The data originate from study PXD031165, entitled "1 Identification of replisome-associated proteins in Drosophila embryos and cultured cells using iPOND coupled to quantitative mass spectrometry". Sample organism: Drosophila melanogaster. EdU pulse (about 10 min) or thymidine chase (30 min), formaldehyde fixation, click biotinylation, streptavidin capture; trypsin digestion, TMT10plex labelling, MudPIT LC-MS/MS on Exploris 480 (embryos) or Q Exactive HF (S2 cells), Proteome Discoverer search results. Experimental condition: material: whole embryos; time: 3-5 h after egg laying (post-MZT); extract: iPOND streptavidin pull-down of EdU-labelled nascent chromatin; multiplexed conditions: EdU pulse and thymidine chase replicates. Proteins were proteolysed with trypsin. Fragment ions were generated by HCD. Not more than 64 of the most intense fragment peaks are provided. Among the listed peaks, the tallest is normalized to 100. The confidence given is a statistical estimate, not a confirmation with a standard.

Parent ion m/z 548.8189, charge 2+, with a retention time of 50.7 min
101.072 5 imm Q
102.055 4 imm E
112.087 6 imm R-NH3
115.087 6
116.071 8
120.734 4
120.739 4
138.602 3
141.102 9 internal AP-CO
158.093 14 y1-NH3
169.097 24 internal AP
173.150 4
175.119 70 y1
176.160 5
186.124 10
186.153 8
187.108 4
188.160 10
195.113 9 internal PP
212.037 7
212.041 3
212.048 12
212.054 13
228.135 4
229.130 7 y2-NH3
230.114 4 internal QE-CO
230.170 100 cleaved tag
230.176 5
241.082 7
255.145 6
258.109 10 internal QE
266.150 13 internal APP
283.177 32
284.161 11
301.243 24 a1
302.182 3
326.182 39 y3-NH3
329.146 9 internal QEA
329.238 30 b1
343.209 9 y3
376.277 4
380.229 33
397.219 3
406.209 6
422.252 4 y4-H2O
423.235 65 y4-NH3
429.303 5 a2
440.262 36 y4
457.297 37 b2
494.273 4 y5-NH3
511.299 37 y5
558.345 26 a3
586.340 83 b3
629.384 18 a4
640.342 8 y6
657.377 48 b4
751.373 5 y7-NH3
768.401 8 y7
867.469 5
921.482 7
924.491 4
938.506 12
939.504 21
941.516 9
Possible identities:
#1 [TMT6plex]-VQEAPPAR (secure)
Modified residues: a TMT 6/10/11-plex tag on the N-terminus
Monoisotopic mass: 1095.6239 Da
Error: -0.6 ppm
Matched intensity: 74%
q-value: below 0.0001